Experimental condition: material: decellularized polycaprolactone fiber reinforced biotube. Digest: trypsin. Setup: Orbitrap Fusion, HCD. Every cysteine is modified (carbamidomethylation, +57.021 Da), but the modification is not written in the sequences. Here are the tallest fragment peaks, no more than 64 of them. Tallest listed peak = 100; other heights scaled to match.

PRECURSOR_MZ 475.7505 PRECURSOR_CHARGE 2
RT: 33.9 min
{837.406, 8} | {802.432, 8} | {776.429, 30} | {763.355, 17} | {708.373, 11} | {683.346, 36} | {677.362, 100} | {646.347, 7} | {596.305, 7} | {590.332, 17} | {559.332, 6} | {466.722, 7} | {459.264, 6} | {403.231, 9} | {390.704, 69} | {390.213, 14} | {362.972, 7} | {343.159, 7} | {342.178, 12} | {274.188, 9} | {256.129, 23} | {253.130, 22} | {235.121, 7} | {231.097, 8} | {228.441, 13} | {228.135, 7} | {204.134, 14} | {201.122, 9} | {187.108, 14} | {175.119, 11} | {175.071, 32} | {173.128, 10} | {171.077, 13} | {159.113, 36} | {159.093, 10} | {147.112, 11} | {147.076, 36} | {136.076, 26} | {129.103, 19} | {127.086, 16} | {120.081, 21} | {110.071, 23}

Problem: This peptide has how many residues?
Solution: A total of 9 residues.

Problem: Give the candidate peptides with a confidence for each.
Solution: SSVSLSWGK
Probability correct: 99%

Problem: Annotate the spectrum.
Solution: 129.10 (y(1)-H2O); 147.08 (a(2)); 147.11 (y(1)); 159.09 (immonium W); 173.13 (internal SL-CO); 175.07 (b(2)); 187.11 (y(2)-NH3); 201.12 (internal SL); 204.13 (y(2)); 256.13 (b(3)-H2O); 343.16 (b(4)-H2O); 390.21 (y(3)); 590.33 (y(5)); 677.36 (y(6)); 776.43 (y(7))

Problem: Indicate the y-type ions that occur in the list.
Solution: y1, y2, y3, y5, y6 and y7.

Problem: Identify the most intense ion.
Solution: m/z 677.362 represents y(6), namely the last 6 residues (SLSWGK), charge 1+.

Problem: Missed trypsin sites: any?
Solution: None.

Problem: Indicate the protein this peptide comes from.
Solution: Titin (Ttn, A0A8I5ZUN3), residues 19928 to 19936 (not unique: other genes encoding it, 1).